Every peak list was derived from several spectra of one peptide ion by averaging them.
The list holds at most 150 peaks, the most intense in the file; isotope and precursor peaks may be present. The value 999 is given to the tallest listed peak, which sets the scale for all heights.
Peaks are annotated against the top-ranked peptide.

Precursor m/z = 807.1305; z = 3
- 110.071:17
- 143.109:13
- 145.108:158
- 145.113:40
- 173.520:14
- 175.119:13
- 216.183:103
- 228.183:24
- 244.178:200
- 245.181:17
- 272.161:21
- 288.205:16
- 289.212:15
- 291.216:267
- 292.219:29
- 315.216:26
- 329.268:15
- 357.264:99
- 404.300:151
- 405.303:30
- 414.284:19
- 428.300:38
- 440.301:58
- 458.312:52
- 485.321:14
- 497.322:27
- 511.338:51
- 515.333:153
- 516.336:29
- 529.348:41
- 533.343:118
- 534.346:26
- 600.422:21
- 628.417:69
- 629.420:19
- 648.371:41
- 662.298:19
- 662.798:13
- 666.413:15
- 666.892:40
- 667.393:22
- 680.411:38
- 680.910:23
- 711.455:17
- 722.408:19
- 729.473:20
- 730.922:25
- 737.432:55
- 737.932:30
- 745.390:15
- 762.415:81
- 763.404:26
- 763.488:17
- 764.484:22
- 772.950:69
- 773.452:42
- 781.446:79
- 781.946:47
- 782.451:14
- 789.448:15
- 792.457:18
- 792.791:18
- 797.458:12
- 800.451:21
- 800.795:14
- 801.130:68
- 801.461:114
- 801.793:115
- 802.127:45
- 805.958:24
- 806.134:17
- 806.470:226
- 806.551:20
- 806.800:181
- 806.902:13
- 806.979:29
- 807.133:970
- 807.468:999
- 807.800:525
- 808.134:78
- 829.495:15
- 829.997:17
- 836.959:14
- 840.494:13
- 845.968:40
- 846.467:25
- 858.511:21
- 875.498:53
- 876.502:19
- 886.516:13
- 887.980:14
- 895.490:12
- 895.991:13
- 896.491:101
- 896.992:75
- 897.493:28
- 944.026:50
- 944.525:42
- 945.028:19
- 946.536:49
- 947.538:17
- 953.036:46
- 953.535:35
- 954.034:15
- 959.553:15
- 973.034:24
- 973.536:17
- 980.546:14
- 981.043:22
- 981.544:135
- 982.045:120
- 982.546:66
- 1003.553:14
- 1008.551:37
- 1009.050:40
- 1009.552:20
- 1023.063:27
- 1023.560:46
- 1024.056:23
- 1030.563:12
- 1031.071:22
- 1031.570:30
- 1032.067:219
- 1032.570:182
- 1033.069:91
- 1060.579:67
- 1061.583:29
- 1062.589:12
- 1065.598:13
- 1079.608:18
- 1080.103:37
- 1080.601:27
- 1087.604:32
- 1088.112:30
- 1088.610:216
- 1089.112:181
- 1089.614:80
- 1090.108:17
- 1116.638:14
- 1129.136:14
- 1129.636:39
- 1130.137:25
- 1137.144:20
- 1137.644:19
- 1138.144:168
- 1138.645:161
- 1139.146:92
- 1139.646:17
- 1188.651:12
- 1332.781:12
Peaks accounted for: y1 +K[iTRAQ4plex] at 291.216, y2 +I at 404.300, y3 +E at 533.343, y4 +D at 648.371, y5 +N at 762.415, y6 +L at 875.498, y7 +A at 946.536, y8 +N at 1060.579, y9 +K[iTRAQ4plex] at 1332.781, y9++ at 666.892, y10++ +Q at 730.922, y11++ +T at 781.446, y12++ +E at 845.968, y13++ +T at 896.491, y14++ +L at 953.036, y15++ +G at 981.544, y16++ +T at 1032.067, y17++ +I at 1088.610, b1 +[iTRAQ4plex]-V at 244.178, b2 +I at 357.264, b3 +T at 458.312, b4 +G at 515.333, b5 +L at 628.417, b7 +TE at 858.511, b8 +T at 959.553, b10++ +QK[iTRAQ4plex] at 680.411, b11++ +N at 737.432, b12++ +A at 772.950, b13++ +L at 829.495, b14++ +N at 886.516, b15++ +D at 944.026, b16++ +E at 1008.551, y5-NH3 at 745.390, y10-NH3++ at 722.408, y12-H2O++ at 836.959, y13-NH3++ at 887.980, y15-NH3++ at 973.034, y16-H2O++ at 1023.063, y16-NH3++ at 1023.560, y17-H2O++ at 1079.608, y17-NH3++ at 1080.103, b3-H2O at 440.301, b4-H2O at 497.322, b6-H2O at 711.455, b7-H2O at 840.494, a1 at 216.183, a2 at 329.268, a5 at 600.422, precursor-H2O+++ at 801.130, precursor-NH3+++ at 801.461, precursor+++ at 807.133, internal ITG at 272.161, whole tag at 145.108, b1 iso1 at 245.181, y1 iso1 at 292.219, y2 iso1 at 405.303, b4 iso1 at 516.336, y3 iso1 at 534.346, b5 iso1 at 629.420, y9++ iso1 at 667.393, b10++ iso1 at 680.910, b11++ iso1 at 737.932, b12++ iso1 at 773.452, y11++ iso1 at 781.946, y11++ iso2 at 782.451, precursor-NH3+++ iso1 at 801.793, precursor-NH3+++ iso2 at 802.127, precursor+++ iso1 at 807.468, precursor+++ iso2 at 807.800, precursor+++ iso3 at 808.134, b13++ iso1 at 829.997, y12++ iso1 at 846.467, y6 iso1 at 876.502, y13++ iso1 at 896.992, y13++ iso2 at 897.493, b15++ iso1 at 944.525, b15++ iso2 at 945.028, y7 iso1 at 947.538, y14++ iso1 at 953.535, y14++ iso2 at 954.034, y15-NH3++ iso1 at 973.536, y15++ iso1 at 982.045, y15++ iso2 at 982.546, b16++ iso1 at 1009.050, b16++ iso2 at 1009.552, y16-NH3++ iso1 at 1024.056, y16++ iso1 at 1032.570, y16++ iso2 at 1033.069, y8 iso1 at 1061.583, y8 iso2 at 1062.589, y17-NH3++ iso1 at 1080.601, y17++ iso1 at 1089.112, y17++ iso2 at 1089.614, y17++ iso3 at 1090.108
Possible sequences:
  [iTRAQ4plex]-VITGLTETQK[iTRAQ4plex]NALNDEIK[iTRAQ4plex] (99%)
PTMs: an iTRAQ 4-plex tag on the N-terminus, an iTRAQ 4-plex tag on K10 and an iTRAQ 4-plex tag on K18; Protein: Merozoite surface protein 1 (MSP1, Q8I0U8); Residues: 1028-1045; Taxon: Plasmodium falciparum

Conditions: Organism(s): Plasmodium falciparum. Fragmentation technique: HCD.